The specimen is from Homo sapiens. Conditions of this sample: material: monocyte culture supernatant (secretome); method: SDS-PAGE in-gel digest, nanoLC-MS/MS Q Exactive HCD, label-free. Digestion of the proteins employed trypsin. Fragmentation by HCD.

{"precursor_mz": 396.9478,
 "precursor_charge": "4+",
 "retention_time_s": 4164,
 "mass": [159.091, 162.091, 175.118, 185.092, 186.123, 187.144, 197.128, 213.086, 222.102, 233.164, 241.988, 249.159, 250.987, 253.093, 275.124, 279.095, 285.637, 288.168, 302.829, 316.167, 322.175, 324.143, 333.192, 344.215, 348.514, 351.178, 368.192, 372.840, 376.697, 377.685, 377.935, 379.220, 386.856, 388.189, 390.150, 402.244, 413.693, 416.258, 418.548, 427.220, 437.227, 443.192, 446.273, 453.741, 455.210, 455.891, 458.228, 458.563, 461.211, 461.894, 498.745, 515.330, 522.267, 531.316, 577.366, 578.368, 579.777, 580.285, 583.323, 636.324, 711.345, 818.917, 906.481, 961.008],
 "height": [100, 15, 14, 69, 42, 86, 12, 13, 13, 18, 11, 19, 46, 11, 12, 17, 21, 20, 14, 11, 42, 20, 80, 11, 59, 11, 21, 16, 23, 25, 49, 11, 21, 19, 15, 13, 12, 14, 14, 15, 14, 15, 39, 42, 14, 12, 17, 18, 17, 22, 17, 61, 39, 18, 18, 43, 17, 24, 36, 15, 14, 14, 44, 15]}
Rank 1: DPTLDHHWHLWK (99%)
Mods: none; Molecular formula: C75H101N21O18; Calculated monoisotopic mass: 1583.7633 Da; Bond coverage: 8 of 11
Fragment matches:
y2 333.192
y3 446.273
y6 906.481
y6++ 453.741
y6+++ 302.829
y7++ 522.267
y7+++ 348.514
y8++ 579.777
y8+++ 386.856
y9++ 636.324
y10+++ 458.228
y11++++ 368.192
b2 213.086
b4 427.220
y2-NH3 316.167
y5-NH3++ 376.697
a2 185.092
internal-DHH 390.150
internal-WHL 437.227
imm W 159.091
y10+++ M+1 458.563